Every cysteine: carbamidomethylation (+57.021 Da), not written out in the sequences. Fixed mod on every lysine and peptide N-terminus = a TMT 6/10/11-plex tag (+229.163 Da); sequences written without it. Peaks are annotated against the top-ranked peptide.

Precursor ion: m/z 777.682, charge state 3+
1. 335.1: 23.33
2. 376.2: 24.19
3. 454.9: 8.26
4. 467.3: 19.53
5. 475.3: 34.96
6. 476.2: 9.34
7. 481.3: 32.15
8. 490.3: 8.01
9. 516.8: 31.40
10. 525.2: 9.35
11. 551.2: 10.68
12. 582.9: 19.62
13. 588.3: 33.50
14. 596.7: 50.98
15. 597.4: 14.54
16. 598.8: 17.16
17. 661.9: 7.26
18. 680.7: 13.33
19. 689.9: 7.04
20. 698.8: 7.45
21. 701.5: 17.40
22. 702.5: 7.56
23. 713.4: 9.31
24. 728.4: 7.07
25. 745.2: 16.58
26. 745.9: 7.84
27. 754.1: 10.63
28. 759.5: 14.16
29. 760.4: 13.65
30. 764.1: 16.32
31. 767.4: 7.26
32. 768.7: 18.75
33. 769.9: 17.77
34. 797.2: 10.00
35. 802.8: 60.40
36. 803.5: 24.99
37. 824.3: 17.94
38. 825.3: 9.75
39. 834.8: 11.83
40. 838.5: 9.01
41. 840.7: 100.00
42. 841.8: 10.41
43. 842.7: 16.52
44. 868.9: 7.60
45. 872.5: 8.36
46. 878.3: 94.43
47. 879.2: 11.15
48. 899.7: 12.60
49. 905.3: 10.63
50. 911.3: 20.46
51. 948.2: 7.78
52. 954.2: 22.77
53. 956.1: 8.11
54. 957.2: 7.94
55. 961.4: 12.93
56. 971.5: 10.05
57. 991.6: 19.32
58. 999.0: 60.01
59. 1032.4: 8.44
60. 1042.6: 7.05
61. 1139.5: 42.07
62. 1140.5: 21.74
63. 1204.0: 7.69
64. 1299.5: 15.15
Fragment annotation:
335.1 y2 +CR
767.4 y6
971.5 y8 +GF
1042.6 y9 +A
1139.5 y10 +P
1299.5 y11 +C
824.3 b5
961.4 b6 +H
481.3 b6++
1032.4 b7 +A
516.8 b7++
596.7 b8++ +C
680.7 b10++ +PA
999.0 b16++
825.3 b5 13C
1140.5 y10 13C
Candidate: GTFCEHACPAGFFGLDCR
Conf.: 90%
Elemental formula: C98[13C]4H148N27[15N]O29S3; Theoretical neutral mass: 2330.0234 Da; Share of listed intensity explained: 29%; Bond coverage: 8 of 17; Order taken from the database: G1-E5, G11-F12, F13-D16, C17-R18

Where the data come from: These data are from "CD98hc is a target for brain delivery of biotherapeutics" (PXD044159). The sample under study is from Homo sapiens. Protein cleavage by trypsin. Spectra were recorded on Orbitrap Fusion using CID fragmentation. Fragment masses are of low resolution, good to about 0.5 m/z.